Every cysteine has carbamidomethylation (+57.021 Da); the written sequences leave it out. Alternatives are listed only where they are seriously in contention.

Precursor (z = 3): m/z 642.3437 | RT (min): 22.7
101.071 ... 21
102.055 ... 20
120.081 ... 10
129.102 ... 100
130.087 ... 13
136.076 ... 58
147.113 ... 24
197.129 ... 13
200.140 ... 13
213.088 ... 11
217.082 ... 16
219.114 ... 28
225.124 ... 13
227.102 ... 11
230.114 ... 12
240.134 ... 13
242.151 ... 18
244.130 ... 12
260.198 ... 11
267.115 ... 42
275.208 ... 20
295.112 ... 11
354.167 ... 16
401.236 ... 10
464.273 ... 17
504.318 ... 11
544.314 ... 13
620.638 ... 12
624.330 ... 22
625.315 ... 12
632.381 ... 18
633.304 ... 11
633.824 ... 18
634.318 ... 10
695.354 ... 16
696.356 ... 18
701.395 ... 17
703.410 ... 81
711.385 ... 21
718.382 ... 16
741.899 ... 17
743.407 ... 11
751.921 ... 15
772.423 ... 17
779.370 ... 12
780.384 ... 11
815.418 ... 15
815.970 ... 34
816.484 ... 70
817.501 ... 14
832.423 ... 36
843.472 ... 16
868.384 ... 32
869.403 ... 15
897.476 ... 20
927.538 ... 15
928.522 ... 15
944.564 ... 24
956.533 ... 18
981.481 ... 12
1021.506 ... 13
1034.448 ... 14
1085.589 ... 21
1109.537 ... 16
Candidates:
- YMKTNTELQIAQTQKK: confident, 99%
Elemental formula: C83H141N23O27S
Monoisotopic mass: 1924.0088 Da
Precursor error: +0.2 ppm
Intensity explained: 55%
Peak identities: 147.113: y1, 275.208: y2, 504.318: y4, 632.381: y5, 703.410: y6, 816.484: y7, 944.564: y8, 701.395: y12++, 751.921: y13++, 815.970: y14++, 544.314: y14+++, 295.112: b2, 868.384: b7, 981.481: b8, 1109.537: b9, 129.102: y1-H2O, 130.087: y1-NH3, 927.538: y8-NH3, 464.273: y8-NH3++, 743.407: y13-NH3++, 267.115: a2, 230.114: int. QT, 242.151: int. LQ, 101.071: immonium Q, 102.055: immonium E, 136.076: immonium Y

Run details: Experimental condition: run type: standard. Ion dissociation was performed by HCD. The peptides are synthetic standards.